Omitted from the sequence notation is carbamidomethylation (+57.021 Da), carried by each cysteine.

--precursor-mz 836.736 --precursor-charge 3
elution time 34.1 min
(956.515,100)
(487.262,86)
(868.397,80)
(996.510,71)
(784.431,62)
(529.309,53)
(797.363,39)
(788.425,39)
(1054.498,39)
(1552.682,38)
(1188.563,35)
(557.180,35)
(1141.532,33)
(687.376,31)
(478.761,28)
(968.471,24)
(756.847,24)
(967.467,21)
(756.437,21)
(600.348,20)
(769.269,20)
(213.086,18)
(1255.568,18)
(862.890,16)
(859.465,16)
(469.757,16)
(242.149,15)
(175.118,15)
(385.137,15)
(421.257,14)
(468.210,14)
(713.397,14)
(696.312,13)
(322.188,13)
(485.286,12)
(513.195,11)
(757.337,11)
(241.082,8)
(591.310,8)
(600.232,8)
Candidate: RSALTPSAPDPDGDGDPATSLPSQR, good, 90%
Molecular formula: C103H166N32O41; Calculated monoisotopic mass: 2507.1888 Da; Matched intensity: 63%; Backbone bonds with an ion: 11 of 24; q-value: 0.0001; Source protein: Rhoptry protein ROP13 (TGGT1_312270, A0A125YQ57); Protein positions: 114-138; Protein's organism: Toxoplasma gondii; Order not shown by the fragments: R1-T5, P6-S7, P9-D10, P11-D16, P22-Q24
Assigned peaks:
| m/z | ion |
|---|---|
| 175.118 | y1 |
| 213.086 | PD internal |
| 385.137 | DPDG internal |
| 468.210 | PSAPD internal |
| 469.757 | y9-H2O++ |
| 478.761 | y9++ |
| 487.262 | y4 |
| 529.309 | b5 |
| 557.180 | PDGDGD internal |
| 600.348 | y5 |
| 687.376 | y6 |
| 713.397 | b7 |
| 756.437 | a8 |
| 756.847 | y15++ |
| 784.431 | b8 |
| 788.425 | y7 |
| 859.465 | y8 |
| 862.890 | y17++ |
| 956.515 | y9 |
| 996.510 | b10 |
| 1552.682 | b16 |

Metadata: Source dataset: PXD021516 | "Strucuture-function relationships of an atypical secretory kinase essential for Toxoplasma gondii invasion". Sample from Toxoplasma gondii GT1. Digestion enzyme: trypsin. The spectra were recorded on Q Exactive Plus.